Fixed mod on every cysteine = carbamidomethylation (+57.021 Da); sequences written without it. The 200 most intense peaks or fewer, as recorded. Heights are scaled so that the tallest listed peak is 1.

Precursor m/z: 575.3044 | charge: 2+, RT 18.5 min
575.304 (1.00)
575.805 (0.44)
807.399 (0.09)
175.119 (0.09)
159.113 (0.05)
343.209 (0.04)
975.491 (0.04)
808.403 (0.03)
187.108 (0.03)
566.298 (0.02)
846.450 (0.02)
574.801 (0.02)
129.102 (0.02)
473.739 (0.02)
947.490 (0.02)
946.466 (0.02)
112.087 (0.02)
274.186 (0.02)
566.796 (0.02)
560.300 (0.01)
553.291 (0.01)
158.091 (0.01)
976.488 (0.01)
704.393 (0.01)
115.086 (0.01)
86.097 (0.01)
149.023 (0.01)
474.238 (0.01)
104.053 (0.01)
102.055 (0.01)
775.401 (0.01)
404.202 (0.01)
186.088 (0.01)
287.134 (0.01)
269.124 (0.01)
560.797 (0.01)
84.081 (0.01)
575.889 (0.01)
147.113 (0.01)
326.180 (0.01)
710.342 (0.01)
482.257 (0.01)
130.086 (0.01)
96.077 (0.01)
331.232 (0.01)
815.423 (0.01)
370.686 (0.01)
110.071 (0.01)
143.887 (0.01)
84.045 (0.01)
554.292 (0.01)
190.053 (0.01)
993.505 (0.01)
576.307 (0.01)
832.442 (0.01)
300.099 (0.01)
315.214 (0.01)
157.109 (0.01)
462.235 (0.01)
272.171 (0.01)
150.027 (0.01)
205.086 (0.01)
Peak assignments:
- y1 +R, 175.119
- y4 +SAE, 462.235
- y6 +TF, 710.342
- y7 +P, 807.399
- y7++, 404.202
- y8++ +R, 482.257
- b2 +SV, 187.108
- b3 +R, 343.209
- b7, 775.401
- b8 +A, 846.450
- b9 +E, 975.491
- y1-H2O, 157.109
- y1-NH3, 158.091
- y2-NH3, 287.134
- y8-NH3, 946.466
- y8-NH3++, 473.739
- b3-NH3, 326.180
- a2, 159.113
- a3, 315.214
- a9, 947.490
- prec-H2O++, 566.298
- prec++, 575.304
- immonium E-H2O, 84.045
- immonium E, 102.055
- immonium R-NH3, 112.087
- y8-NH3++ 13C, 474.238
- prec-H2O++ 13C, 566.796
- prec++ 13C, 575.805
- prec++ 13C2, 576.307
- y7 13C, 808.403
- b9 13C, 976.488
Putative IDs:
  SVRPTFSAER, 99%
Mods: none | Elemental formula: C49H80N16O16 | Calculated monoisotopic mass: 1148.5938 Da | Matched intensity: 89% | Backbone bonds with an ion: 7 of 9 | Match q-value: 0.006 | Order not fixed by the main ion series: S1-V2, T5-F6

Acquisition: The digest was prepared with trypsin. Acquired on Q Exactive HF.